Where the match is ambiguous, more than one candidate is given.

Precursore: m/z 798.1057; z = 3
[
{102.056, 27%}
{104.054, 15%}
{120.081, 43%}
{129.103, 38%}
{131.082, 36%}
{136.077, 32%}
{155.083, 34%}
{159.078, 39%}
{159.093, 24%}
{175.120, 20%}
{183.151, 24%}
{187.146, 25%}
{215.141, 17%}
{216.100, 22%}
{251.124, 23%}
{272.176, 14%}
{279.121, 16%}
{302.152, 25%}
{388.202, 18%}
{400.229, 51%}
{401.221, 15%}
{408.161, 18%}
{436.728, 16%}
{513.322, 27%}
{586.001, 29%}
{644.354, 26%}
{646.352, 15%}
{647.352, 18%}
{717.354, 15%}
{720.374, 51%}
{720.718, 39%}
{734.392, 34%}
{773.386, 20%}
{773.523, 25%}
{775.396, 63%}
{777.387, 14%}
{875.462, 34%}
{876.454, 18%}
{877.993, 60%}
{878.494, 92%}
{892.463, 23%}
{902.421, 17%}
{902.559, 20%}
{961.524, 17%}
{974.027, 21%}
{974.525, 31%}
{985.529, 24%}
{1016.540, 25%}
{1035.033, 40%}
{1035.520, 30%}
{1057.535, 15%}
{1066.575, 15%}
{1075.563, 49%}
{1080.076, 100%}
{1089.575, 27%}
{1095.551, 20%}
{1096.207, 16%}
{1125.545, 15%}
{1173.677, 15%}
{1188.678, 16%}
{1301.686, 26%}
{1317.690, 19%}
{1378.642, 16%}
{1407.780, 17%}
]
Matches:
1. VRPYMQPIYDNLEFLLRPK [60%]
2. something else [40%]
Ions assigned: 102.056 (imm. E), 104.054 (imm. M), 120.081 (imm. F), 129.103 (y1-H2O), 136.077 (imm. Y), 388.202 (b6 2+), 436.728 (b7 2+), 773.523 (y6), 775.396 (b6), 902.559 (y7), 985.529 (b8), 1066.575 (b17-NH3 2+), 1407.780 (y11)
Probable second peptide in the scan: MFELNNITEMVVR, charge 2, m/z 798.40; its peaks: 175.120 (y1), 408.161 (b3), 734.392 (y6), 961.524 (y8), 1075.563 (y9), 1317.690 (y11)

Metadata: Sample origin: Acididesulfobacillus acetoxydans. The sample: strain: DSM 29876; material: cells; medium: anoxic basal medium with glycerol and yeast extract; time: mid-exponential phase; treatment: nitrate as electron acceptor (20 mM nitrate). Digestion protease: trypsin. Measured on Orbitrap Exploris 480 (HCD).